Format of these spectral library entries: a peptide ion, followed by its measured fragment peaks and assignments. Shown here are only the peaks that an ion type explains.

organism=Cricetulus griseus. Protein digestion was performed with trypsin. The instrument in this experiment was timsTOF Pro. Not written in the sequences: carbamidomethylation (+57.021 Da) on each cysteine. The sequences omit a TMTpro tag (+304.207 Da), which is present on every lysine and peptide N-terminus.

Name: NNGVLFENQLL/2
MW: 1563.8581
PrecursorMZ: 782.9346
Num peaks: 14
120.082 805 imm. F
372.152 75 internal ENQ
391.159 121 internal FEN
590.328 234 b3
689.386 999 b4
774.431 59 precursor-NH3^2+
802.474 759 b5
921.545 77 a6
949.547 270 b6
1078.582 81 b7
1192.611 46 b8
1302.678 57 b9-H2O
1320.705 504 b9
1416.747 50 b10-NH3
Confidence: 0.98

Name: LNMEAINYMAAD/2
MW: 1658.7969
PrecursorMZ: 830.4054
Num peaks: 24
102.055 85 imm. E
104.054 109 imm. M
136.076 525 imm. Y
203.084 21 internal MA
228.135 16 internal IN
250.118 45 internal NY-CO
278.113 17 internal NY
366.150 12 internal YMA
409.153 18 internal NYM
418.300 23 b1
480.194 13 internal NYMA
532.340 77 b2
663.380 113 b3
764.431 25 a4
792.424 515 b4
835.464 28 a5
845.439 34 b5-H2O
863.461 999 b5
976.547 350 b6
1062.590 16 a7
1073.552 15 b7-NH3
1090.586 304 b7
1253.659 493 b8
1384.696 15 b9
Confidence: 0.99